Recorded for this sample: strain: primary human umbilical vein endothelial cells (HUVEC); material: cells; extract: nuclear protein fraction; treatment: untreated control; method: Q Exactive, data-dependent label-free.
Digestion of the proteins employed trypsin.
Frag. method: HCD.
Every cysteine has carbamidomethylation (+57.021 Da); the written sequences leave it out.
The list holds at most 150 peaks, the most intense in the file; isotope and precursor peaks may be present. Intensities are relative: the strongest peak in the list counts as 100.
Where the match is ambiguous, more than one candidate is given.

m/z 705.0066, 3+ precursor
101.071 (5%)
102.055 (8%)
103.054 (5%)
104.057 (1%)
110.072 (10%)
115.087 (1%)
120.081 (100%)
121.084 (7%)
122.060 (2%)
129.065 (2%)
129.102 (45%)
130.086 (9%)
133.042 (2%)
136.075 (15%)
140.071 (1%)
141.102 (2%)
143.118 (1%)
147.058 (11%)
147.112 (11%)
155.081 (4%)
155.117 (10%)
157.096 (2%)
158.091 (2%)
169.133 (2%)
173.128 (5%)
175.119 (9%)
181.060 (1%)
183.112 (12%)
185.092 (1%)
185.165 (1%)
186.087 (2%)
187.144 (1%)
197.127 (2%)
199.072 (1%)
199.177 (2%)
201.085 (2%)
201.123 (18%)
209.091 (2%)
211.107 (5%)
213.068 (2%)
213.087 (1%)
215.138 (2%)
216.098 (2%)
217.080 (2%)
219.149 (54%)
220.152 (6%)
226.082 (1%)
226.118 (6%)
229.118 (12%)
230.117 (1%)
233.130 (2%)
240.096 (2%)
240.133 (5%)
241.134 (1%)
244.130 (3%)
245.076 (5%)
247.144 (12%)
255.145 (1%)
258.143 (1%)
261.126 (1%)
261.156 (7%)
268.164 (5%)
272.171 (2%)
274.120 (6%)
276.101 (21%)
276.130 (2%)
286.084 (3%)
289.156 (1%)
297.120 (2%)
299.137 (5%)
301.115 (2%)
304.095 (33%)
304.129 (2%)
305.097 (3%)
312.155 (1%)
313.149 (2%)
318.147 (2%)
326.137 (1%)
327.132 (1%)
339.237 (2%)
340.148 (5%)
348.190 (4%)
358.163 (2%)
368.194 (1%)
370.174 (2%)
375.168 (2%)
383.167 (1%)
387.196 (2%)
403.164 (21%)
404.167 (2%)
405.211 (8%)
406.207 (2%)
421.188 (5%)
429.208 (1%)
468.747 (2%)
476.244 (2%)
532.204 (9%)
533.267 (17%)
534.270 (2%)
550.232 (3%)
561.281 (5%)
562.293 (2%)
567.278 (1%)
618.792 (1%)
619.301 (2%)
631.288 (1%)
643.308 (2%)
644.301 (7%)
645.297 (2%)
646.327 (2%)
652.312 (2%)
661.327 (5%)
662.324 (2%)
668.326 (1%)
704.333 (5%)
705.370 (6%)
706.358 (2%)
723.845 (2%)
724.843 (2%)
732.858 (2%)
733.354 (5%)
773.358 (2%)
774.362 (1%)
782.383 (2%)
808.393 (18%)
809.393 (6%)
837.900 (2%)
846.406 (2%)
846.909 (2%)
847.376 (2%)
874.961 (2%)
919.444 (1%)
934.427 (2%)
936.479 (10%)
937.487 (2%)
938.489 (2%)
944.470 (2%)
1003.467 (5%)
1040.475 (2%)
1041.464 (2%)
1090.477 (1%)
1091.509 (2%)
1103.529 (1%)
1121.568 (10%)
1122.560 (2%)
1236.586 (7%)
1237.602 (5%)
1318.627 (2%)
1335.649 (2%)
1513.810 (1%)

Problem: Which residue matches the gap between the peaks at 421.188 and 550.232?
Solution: The gap amounts to 129.044; the matching residue is glutamate (E) at residue mass 129.043.

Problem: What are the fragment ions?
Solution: y1+ +K (147.11) | y2+ +N (261.16) | y3+ +S (348.19) | y4+ +G (405.21) | y5+ +A (476.24) | y6+ +G (533.27) | y7+ +Q (661.33) | y8+ +F (808.39) | y9+ +K (936.48) | y9++ (468.75) | y11+ +GQ (1121.57) | y11++ (561.28) | y12+ +D (1236.59) | y12++ (618.79) | y13+ +V (1335.65) | y13++ (668.33) | y14++ +E (732.86) | y15++ +V (782.38) | y16++ +E (846.91) | b3+ +(+43.01)-FVM (421.19) | b4+ +E (550.23) | y1-H2O+ (129.10) | y1-NH3+ (130.09) | y2-NH3+ (244.13) | y4-H2O+ (387.20) | y5-NH3++ (230.12) | y7-H2O+ (643.31) | y7-NH3+ (644.30) | y9-NH3+ (919.44) | y13-NH3+ (1318.63) | y14-H2O++ (723.85) | y16-H2O++ (837.90) | b5-H2O+ (631.29) | b15-NH3++ (846.41) | internal GAG (186.09) | internal AGS (216.10) | internal DGQ (301.12) | internal DGQK (429.21) | Imm-Q (101.07) | Imm-E (102.06) | Imm-F (120.08) | Imm-F 13C (121.08) | y6+ 13C (534.27) | y7+ 13C (662.32) | y8+ 13C (809.39) | y9+ 13C (937.49) | y9+ 13C2 (938.49)

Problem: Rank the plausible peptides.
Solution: (+43.01)-FVMEVEVDGQKFQGAGSNK [firm]

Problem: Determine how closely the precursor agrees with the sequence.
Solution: The error is +1.6 ppm, given a calculated m/z of 705.0055.

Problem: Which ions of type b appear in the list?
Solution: b3 and b4.

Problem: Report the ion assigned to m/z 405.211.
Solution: mz=405.211; ion=y4+; description=the last 4 residues (GSNK), charge 1+